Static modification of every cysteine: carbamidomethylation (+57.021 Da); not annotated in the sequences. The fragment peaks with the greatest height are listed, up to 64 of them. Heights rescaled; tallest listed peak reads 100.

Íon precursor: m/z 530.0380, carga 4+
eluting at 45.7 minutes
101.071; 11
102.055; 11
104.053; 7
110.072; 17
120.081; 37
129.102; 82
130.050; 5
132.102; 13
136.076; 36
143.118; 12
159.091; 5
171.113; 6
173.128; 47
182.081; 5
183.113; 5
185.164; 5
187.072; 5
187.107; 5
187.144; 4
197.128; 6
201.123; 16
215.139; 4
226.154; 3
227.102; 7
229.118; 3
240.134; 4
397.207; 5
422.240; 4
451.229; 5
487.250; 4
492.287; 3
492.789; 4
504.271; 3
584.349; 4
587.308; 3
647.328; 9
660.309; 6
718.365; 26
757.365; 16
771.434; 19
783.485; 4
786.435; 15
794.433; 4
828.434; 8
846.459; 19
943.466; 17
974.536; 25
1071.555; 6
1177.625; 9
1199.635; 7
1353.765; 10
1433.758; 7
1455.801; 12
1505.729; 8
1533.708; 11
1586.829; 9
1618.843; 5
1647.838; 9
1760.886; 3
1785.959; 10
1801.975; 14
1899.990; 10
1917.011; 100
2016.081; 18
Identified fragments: y5 at 647.328, y6 at 718.365, y7 at 846.459, y15 at 1801.975, y16 at 1917.011, y17 at 2016.081, b2 at 201.123, y16-NH3 at 1899.990, b2-H2O at 183.113, a2 at 173.128, immonium Q at 101.071, immonium M at 104.053
Candidate sequences:
1. TVDQIRAIMDKKANIRNM - 0.90
Elemental formula: C88H157N29O27S2; Theoretical neutral mass: 2116.1245 Da; Matched intensity: 35%; Bond coverage: 6 of 17; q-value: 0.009; Source protein: Elongation factor 2 (Eef2, P58252); Position in protein: 5-22; Observed mass: 2116.123 Da

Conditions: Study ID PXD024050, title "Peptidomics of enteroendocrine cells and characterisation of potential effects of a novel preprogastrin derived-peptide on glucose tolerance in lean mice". Derived from Mus musculus. Was there a digestion step? No, the peptides were measured without protease treatment. The instrument used was Q Exactive.